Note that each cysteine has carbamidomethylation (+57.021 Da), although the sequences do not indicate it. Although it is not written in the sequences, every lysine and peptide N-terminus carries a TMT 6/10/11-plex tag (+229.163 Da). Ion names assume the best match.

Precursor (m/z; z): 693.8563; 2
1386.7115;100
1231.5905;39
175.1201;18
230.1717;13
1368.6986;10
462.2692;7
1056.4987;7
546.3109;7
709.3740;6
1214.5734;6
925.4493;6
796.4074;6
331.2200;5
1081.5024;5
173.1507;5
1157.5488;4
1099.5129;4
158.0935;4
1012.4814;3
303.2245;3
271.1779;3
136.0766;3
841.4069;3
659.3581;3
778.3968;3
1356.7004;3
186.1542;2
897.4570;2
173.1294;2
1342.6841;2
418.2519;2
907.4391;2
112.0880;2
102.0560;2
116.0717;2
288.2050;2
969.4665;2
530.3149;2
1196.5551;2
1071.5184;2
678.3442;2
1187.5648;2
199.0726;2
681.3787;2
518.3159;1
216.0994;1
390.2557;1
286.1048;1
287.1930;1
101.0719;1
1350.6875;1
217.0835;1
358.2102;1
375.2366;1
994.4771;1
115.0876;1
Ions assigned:
immonium Q	101.0719
immonium E	102.0560
immonium R-NH3	112.0880
immonium Y	136.0766
y1-NH3	158.0935
y1	175.1201
tag ion	230.1717
y2-NH3	271.1779
y2	288.2050
a1	303.2245
b1	331.2200
y3-NH3	358.2102
y3	375.2366
a2	390.2557
b2	418.2519
y4	462.2692
a3	518.3159
b3	546.3109
y6	678.3442
a4	681.3787
b4	709.3740
b5-H2O	778.3968
b5	796.4074
y7	841.4069
a6	897.4570
b6-H2O	907.4391
b6	925.4493
y8	969.4665
b7-H2O	994.4771
b7	1012.4814
y9	1056.4987
a8	1071.5184
b8-H2O	1081.5024
b8	1099.5129
precursor	1386.7115
Peptide call: TSQYSESSIR, confident
Precursor mass error: -0.7 ppm
Backbone bonds with an ion: 9 of 9
From protein: DNA topoisomerase 4 subunit B (parE, Q0K8C2)
Residues: 5-14
Species: Cupriavidus necator
Stretches of unproven order: none

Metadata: The sample was sourced from Cupriavidus necator H16. Conditions of this sample: strain: H16; material: cells. The proteins underwent trypsin digestion. Data acquired on Q Exactive. Fragment peaks have been charge-reduced to 1+ wherever their charge could be determined.